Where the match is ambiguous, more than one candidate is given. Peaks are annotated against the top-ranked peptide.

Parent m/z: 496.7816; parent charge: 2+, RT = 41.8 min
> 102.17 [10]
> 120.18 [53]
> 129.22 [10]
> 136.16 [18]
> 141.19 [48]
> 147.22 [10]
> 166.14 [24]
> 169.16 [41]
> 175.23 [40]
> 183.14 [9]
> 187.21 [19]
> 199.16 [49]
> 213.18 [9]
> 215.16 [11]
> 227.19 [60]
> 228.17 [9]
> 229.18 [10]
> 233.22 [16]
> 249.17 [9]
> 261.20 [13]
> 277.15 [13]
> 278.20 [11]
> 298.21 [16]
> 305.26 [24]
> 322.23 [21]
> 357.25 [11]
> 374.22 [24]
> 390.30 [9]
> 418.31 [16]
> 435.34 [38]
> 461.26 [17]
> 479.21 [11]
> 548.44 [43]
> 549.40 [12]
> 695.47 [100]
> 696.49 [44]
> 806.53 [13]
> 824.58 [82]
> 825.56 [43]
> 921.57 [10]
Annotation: imm. F = 120.18, a2 = 141.19, b2 = 169.16, y1 = 175.23, b3 = 298.21, y2-NH3 = 305.26, y2 = 322.23, y3-NH3 = 418.31, y3 = 435.34, y7++ = 461.26, y4 = 548.44, y4 isotope = 549.40, y5 = 695.47, y5 isotope = 696.49, y6-H2O = 806.53, y6 = 824.58, y6 isotope = 825.56, y7 = 921.57
Leading candidate: APEFILFR - 99%
Modified residues: none
Precursor mass error: -0.5 ppm
Protein's organism: Apis mellifera
Measured neutral mass: 991.549 Da
Residues whose order the peaks leave open: none

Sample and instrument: Sample species: Apis mellifera. Sample conditions: material: hemocytes; extract: cell-surface tryptic shaving peptides. The peptides come from proteins digested with trypsin. Fragmentation: HCD; instrument: Orbitrap Exploris 240. Low-resolution MS/MS; allow 0.5 m/z on fragment masses.